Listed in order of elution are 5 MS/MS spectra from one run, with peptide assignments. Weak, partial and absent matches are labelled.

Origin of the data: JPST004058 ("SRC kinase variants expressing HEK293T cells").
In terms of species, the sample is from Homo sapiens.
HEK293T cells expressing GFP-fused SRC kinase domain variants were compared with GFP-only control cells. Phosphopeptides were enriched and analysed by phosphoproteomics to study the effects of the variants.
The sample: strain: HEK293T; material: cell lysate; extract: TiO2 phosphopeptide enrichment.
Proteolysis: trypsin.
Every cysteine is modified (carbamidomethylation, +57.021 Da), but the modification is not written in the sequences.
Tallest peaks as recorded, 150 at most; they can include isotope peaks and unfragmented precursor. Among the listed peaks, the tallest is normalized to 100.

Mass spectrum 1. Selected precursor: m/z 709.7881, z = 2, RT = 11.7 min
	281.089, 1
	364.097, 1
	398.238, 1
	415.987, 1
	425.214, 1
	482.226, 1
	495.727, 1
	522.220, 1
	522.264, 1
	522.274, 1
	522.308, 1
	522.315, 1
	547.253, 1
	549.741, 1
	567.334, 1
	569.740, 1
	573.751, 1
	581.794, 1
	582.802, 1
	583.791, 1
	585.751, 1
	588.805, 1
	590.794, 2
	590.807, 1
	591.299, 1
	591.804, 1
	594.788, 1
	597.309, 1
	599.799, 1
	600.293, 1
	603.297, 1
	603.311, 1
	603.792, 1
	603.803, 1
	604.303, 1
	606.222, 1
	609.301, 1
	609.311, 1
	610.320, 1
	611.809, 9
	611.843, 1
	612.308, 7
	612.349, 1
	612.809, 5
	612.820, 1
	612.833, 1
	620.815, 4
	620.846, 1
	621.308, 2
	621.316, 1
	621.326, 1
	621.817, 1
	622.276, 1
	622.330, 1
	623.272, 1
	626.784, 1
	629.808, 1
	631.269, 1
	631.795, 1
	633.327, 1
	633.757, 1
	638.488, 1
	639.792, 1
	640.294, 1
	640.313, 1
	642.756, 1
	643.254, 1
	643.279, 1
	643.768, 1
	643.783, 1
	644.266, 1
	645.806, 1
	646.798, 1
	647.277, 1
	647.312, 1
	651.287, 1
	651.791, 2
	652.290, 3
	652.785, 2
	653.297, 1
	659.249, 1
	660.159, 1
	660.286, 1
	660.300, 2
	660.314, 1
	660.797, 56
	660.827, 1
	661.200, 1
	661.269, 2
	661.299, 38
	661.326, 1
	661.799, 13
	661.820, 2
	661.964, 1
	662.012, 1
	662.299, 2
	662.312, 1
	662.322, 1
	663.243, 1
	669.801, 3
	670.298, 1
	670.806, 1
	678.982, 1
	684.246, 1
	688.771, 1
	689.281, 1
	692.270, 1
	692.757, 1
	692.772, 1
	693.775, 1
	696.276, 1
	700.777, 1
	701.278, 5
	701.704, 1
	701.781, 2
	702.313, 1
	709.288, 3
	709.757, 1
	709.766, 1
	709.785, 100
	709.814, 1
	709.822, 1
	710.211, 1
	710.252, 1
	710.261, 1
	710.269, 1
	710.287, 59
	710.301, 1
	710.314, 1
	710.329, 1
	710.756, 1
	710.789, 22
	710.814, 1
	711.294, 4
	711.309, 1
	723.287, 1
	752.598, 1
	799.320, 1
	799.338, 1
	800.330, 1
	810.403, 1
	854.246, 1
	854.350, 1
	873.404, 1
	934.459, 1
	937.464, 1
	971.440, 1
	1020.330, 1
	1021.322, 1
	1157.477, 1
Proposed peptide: S(ph)RYSRS(ph)PYSR, 20% or SRY(ph)SRS(ph)PYSR, 15% or S(ph)RY(ph)SRSPYSR, 5% or SRYS(ph)RS(ph)PYSR, 5%
Too few site-determining ions to place the modification firmly.
Neutral mass: 1417.562 Da
Marked peaks (first sequence): 425.214: y3, 522.274: y4, 573.751: b9-H3PO4^2+, 660.797: parent-H3PO4^2+, 700.777: parent-H2O^2+, 701.278: parent-NH3^2+, 701.781: parent-NH3^2+ iso1, 709.785: parent^2+, 799.320: b6-H3PO4, 800.330: b6-H3PO4 iso1

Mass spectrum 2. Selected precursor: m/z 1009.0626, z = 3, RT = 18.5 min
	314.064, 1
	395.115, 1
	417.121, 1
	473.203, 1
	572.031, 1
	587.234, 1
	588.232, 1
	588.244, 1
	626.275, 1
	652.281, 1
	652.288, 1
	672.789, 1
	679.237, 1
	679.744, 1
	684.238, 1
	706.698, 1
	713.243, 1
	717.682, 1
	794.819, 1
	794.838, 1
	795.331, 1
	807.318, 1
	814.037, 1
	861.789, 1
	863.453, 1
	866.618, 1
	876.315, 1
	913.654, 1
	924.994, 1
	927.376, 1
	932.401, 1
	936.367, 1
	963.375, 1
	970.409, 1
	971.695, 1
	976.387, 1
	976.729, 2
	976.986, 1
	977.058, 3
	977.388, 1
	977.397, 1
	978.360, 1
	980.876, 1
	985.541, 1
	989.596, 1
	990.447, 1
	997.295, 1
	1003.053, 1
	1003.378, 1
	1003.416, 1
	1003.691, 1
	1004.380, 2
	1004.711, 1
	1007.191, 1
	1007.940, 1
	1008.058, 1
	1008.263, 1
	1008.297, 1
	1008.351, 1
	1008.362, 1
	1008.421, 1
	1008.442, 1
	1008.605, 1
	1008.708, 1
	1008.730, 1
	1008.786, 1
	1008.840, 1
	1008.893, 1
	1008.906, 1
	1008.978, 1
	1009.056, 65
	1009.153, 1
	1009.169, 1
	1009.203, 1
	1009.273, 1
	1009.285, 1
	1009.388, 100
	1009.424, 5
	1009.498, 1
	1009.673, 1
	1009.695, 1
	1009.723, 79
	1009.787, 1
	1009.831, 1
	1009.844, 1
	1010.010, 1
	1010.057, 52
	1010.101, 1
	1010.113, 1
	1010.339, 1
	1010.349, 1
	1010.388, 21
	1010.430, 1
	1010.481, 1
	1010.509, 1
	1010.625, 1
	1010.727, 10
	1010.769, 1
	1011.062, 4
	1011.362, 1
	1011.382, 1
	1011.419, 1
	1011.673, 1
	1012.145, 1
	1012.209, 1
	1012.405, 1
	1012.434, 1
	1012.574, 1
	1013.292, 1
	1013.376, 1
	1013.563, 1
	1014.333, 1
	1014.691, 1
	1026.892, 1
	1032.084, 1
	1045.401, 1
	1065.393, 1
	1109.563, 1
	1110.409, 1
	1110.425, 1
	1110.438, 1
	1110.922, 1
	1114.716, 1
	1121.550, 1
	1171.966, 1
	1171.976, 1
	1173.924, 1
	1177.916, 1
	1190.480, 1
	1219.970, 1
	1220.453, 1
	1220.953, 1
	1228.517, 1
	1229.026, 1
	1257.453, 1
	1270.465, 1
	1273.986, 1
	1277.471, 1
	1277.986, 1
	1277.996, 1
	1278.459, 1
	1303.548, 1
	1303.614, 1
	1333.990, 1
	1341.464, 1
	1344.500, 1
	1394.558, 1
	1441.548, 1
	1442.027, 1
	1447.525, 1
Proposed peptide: LGGDEDGYEEEEDENSRQS(ph)DNTEAEK, 65% or LGGDEDGYEEEEDENS(ph)RQSDNTEAEK, 20%
Too few site-determining ions to place the modification firmly.
Protein match: Isoform 2 of SAP30-binding protein (SAP30BP, Q9UHR5-2)
Position in protein: 54-79
Species: Homo sapiens
Neutral mass: 3024.166 Da
Marked peaks (first sequence): 587.234: b6, 588.232: b6 iso1, 672.789: y11^2+, 807.318: b8, 936.367: b9, 976.387: parent-H3PO4^3+, 976.729: parent-H3PO4^3+ iso1, 977.058: parent-H3PO4^3+ iso2, 977.388: parent-H3PO4^3+ iso3, 977.397: parent-H3PO4^3+ iso3, 980.876: y16^2+, 1003.053: parent-H2O^3+, 1003.416: y9-H3PO4, 1009.056: parent^3+, 1026.892: b18^2+, 1045.401: y17^2+, 1065.393: b10, 1110.409: b19^2+, 1219.970: y20^2+, 1277.471: y21^2+, 1441.548: y12-NH3, 1447.525: y25-H2O^2+

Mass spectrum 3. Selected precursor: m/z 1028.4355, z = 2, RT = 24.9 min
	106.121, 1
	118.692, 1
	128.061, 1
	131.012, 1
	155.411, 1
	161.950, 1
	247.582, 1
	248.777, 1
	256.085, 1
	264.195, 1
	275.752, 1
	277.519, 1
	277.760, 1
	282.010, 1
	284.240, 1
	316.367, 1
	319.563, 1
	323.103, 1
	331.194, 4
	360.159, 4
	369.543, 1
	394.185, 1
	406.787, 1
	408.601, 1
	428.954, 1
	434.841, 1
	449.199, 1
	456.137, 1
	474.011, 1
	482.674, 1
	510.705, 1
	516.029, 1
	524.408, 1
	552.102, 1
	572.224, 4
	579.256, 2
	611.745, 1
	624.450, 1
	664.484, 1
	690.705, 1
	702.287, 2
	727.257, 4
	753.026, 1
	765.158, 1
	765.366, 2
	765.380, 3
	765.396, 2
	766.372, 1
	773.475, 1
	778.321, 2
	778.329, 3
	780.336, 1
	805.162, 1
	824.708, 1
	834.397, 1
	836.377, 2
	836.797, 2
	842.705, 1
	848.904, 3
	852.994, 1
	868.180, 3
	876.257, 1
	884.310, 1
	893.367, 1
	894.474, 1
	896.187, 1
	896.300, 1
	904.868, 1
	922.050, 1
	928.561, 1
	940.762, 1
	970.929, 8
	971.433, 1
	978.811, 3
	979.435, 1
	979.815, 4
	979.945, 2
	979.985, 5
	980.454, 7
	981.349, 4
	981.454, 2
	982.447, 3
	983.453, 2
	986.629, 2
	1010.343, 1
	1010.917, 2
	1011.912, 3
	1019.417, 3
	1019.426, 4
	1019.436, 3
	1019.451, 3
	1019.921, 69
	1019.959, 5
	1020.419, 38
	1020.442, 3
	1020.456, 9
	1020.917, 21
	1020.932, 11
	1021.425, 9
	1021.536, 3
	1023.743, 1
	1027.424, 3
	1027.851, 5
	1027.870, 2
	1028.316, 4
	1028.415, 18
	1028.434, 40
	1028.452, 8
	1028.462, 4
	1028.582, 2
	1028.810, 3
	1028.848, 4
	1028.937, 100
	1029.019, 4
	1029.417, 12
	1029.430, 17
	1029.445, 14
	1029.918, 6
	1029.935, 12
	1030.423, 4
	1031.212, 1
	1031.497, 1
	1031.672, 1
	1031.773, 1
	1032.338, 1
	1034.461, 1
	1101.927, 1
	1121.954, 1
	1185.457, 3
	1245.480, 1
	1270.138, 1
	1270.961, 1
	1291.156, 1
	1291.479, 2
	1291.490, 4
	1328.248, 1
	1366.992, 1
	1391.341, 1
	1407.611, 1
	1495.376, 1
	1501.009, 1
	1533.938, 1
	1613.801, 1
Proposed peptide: QTETEMLY(ph)GSAPRT(ph)PSK, 45% or QTETEMLY(ph)GSAPRTPS(ph)K, 10%
Too few site-determining ions to place the modification firmly.
Neutral mass: 2054.856 Da
Marked peaks (first sequence): 331.194: y3, 572.224: b5-NH3, 702.287: b6-H2O, 765.366: y6, 766.372: y6 iso1, 904.868: y15-H2O^2+, 979.435: parent-H3PO4^2+, 979.945: parent-H3PO4^2+ iso1, 980.454: y9, 981.454: y9 iso1, 1019.426: parent-H2O^2+, 1019.921: parent-NH3^2+, 1020.419: parent-NH3^2+ iso1, 1020.917: parent-NH3^2+ iso2, 1021.425: parent-NH3^2+ iso3, 1028.434: parent^2+, 1291.490: b11

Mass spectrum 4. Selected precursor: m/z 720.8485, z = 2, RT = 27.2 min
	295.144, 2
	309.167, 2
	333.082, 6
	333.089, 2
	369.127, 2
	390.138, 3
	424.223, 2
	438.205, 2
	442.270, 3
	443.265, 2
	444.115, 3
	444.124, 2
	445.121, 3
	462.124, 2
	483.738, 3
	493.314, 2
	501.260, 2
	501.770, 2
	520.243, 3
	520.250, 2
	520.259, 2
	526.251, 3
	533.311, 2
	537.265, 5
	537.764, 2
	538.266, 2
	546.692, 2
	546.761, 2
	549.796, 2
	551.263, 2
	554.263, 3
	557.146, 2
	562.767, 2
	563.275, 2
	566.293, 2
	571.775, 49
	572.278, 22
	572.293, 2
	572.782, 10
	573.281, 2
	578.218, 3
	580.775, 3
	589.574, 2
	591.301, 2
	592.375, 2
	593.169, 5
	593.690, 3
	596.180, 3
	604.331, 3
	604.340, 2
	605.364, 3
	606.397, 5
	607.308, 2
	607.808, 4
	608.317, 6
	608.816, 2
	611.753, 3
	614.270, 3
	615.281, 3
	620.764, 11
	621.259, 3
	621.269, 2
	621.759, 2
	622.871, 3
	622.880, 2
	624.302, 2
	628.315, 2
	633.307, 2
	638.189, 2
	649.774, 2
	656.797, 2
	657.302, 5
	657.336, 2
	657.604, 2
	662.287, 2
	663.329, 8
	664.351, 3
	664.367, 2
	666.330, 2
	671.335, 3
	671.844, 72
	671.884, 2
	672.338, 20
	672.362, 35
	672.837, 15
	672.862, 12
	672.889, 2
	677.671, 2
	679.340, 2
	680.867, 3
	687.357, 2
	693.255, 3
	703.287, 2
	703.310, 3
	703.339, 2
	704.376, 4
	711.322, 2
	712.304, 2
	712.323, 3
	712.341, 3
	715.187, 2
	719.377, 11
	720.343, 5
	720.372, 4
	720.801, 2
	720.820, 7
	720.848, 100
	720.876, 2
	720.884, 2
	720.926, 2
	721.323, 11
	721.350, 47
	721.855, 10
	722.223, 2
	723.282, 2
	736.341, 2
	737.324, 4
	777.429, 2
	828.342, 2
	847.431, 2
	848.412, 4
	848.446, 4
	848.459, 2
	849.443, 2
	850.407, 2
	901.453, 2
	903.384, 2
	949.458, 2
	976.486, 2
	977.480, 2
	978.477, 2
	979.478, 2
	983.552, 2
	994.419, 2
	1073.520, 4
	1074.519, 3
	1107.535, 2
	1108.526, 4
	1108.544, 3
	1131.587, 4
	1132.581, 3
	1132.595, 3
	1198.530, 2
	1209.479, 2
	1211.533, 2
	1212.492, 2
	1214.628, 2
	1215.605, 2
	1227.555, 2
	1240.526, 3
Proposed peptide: KT(ph)PLALAGS(ph)PTPK, 85%
Modifications: phosphorylation on T2 and phosphorylation on S9
Molecular formula: C58H103N15O23P2
Calculated mass: 1439.6826 Da
Matched intensity: 20%
Bonds covered: 6 of 12
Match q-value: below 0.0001
Protein match: Protein Wiz (WIZ, O95785)
Position in protein: 988-1000
Species: Homo sapiens
Neutral mass: 1439.682 Da
Marked peaks: 390.138: b3-NH3, 442.270: y4, 493.314: b5-H3PO4, 520.250: b4, 566.293: y11^2+, 591.301: b5, 606.397: b6-H3PO4, 607.808: y12-H3PO4^2+, 656.797: y12^2+, 687.357: b6-NH3, 704.376: b6, 712.341: parent-NH3^2+, 720.848: parent^2+, 737.324: y7, 850.407: y8, 901.453: b9-H3PO4, 1131.587: y11, 1132.581: y11 iso1, 1132.595: y11 iso1, 1214.628: y12-H3PO4

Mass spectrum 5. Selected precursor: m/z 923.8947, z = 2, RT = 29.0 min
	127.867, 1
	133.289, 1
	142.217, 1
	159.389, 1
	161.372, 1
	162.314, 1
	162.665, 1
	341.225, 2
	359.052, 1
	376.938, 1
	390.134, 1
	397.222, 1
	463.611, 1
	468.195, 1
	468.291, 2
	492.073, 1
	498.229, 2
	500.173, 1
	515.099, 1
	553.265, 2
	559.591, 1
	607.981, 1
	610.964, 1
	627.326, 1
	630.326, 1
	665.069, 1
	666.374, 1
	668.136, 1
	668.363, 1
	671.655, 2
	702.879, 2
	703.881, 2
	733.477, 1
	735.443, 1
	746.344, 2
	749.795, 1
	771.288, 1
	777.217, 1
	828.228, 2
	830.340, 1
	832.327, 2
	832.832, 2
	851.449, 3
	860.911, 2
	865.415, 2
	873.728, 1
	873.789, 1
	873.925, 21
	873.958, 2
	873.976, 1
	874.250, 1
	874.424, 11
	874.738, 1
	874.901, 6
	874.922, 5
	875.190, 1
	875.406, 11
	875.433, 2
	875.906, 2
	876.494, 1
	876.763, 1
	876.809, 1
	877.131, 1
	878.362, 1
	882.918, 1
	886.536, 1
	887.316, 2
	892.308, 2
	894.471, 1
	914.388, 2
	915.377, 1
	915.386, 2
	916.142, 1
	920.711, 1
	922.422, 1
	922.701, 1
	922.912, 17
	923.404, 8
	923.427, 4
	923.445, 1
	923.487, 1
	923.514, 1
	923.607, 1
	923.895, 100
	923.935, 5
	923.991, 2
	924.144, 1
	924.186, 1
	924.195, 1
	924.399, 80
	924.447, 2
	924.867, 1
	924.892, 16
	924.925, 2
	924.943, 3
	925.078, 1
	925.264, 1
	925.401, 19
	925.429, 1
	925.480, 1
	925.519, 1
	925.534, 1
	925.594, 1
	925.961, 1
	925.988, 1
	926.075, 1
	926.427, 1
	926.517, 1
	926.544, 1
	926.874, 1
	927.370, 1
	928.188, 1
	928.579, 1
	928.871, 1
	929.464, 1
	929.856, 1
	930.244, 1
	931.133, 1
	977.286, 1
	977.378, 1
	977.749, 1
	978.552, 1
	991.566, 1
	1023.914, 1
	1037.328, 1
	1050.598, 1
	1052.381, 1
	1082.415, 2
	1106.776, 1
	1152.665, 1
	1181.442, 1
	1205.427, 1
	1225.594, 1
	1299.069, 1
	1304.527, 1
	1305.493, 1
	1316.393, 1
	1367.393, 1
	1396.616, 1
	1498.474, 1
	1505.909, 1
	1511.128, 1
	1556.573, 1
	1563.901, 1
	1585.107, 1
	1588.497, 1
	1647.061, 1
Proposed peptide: ALRS(ph)DSY(ph)VELSQYR, 40% or ALRSDS(ph)Y(ph)VELSQYR, 35% or ALRS(ph)DS(ph)YVELSQYR, 10%
Too few site-determining ions to place the modification firmly.
Protein match: Nuclear cap-binding protein subunit 2 (NCBP2, P52298)
Position in protein: 8-21
Species: Homo sapiens
Neutral mass: 1845.775 Da
Marked peaks (first sequence): 341.225: b3, 553.265: y4, 874.901: parent-H3PO4^2+, 875.406: parent-H3PO4^2+ iso1, 875.906: parent-H3PO4^2+ iso2, 894.471: y7, 915.377: parent-NH3^2+, 923.895: parent^2+, 1052.381: b8, 1181.442: b9